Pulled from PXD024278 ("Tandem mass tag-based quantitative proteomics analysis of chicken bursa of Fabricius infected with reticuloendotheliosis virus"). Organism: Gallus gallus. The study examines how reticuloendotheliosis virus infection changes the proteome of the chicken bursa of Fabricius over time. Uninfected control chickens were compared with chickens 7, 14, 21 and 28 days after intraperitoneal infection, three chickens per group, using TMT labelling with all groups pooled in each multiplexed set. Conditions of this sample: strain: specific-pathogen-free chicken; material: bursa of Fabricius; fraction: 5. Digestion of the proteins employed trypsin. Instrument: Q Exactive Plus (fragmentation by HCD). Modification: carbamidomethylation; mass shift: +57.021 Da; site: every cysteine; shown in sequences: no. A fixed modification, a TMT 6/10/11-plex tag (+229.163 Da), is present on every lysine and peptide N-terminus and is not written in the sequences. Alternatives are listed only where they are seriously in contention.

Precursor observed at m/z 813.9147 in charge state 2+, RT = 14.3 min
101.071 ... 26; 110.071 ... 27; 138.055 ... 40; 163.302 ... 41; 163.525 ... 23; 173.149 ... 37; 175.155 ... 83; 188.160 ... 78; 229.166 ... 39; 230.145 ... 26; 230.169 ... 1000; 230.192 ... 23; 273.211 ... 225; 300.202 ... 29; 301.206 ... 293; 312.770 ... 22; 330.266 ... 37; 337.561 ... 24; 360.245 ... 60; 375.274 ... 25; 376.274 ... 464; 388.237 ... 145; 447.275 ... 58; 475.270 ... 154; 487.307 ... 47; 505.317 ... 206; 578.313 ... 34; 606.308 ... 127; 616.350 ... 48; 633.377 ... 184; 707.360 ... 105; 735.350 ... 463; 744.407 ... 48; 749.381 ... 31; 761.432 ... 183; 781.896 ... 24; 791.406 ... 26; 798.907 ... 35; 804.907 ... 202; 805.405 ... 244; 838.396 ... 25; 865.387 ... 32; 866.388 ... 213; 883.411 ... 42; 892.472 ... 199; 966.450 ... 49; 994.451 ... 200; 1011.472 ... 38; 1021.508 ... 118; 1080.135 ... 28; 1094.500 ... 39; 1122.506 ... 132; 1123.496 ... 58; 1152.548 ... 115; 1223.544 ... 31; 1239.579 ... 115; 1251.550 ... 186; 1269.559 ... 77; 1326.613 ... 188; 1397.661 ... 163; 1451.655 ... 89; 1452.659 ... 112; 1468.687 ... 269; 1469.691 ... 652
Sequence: ASSMEMQQEK
Probability: 99%
PTMs: only the fixed ones
Error: -0.6 ppm
Bond coverage: 9 of 9
Measured neutral mass: 1625.815 Da
Order not shown by the fragments: none
Peak assignments: 101.071 is imm(Q); 230.169 is cleaved tag; 273.211 is a1; 301.206 is b1; 360.245 is a2; 376.274 is y1; 388.237 is b2; 447.275 is a3; 475.270 is b3; 487.307 is y2-H2O; 505.317 is y2; 578.313 is a4; 606.308 is b4; 616.350 is y3-NH3; 633.377 is y3; 707.360 is a5; 735.350 is b5; 744.407 is y4-NH3; 761.432 is y4; 804.907 is parent-H2O++; 805.405 is parent-NH3++; 838.396 is a6; 866.388 is b6; 892.472 is y5; 966.450 is a7; 994.451 is b7; 1021.508 is y6; 1122.506 is b8; 1152.548 is y7; 1239.579 is y8; 1251.550 is b9; 1326.613 is y9